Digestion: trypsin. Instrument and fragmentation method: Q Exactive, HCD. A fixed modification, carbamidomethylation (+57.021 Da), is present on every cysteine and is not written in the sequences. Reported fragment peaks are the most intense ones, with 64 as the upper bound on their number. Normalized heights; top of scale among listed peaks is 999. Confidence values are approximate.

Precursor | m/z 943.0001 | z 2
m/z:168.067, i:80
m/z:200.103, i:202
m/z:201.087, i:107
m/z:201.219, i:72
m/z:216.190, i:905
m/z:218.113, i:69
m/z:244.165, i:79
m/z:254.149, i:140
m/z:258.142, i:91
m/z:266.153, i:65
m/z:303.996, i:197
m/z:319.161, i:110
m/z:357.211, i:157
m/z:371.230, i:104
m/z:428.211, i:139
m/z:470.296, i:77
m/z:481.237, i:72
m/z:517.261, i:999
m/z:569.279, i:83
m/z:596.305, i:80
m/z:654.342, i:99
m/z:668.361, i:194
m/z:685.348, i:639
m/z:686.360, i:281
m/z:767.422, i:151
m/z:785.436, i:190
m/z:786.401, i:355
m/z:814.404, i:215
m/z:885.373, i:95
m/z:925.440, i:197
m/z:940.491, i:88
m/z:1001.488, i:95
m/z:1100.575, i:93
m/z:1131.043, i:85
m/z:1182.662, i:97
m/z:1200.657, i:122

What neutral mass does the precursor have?
With 1.00728 as the proton mass, (m/z − 1.00728) × 2 = 1883.986 Da.

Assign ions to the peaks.
y(2)-H2O: 200.103
y(2)-NH3: 201.087
y(2): 218.113
a(3): 244.165
b(3)-H2O: 254.149
int. SAV: 258.142
y(3): 319.161
int. SAVV: 357.211
b(4): 371.230
int. PTTQ: 428.211
b(5): 470.296
y(5): 517.261
int. PAPTTQ: 596.305
b(7)-H2O: 668.361
y(7): 685.348
b(7): 686.360
b(8)-H2O: 767.422
b(8): 785.436
y(8): 786.401
y(10): 1001.488
y(11): 1100.575
b(12): 1200.657

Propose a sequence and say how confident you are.
LSAVVSEVVSQTPAPTTQA - 99%

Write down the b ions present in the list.
b4, b5, b7, b8 and b12.